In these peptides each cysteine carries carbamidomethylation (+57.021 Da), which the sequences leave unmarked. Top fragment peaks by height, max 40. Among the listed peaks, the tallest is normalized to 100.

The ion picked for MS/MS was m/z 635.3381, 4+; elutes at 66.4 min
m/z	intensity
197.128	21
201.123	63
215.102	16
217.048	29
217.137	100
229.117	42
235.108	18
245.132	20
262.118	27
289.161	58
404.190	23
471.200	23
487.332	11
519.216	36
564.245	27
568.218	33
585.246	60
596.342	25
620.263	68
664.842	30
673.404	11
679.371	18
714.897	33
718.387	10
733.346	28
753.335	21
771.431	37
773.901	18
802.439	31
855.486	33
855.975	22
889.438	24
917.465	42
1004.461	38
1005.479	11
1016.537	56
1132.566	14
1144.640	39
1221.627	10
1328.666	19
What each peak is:
487.332 y4
673.404 y6
802.439 y7
917.465 y8
1016.537 y9
1144.640 y10
679.371 y12++
714.897 y13++
771.431 y14++
855.486 y16++
245.132 b2
217.137 a2
471.200 int. PGMAN
585.246 int. PGMANN
Sequences that fit:
* MIPGMANNPALANVKVDEGEIARK [0.90]
Mods: none
Elemental formula: C108H184N32O34S2
Calculated mass: 2537.3094 Da
Precursor error: +5.5 ppm
Protein's organism: Streptococcus mutans
Measured neutral mass: 2537.323 Da
Order taken from the database: M1-I2, P3-N8, P9-A10, N13-V14, G19-E20, I21-K24

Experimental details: Origin (species): Streptococcus mutans serotype C. Sample conditions: material: cytoplasmic membrane; medium: Terleckyj defined medium; genotype: srtA deletion. Protein digestion was performed with trypsin. The spectra were recorded on Q Exactive HF.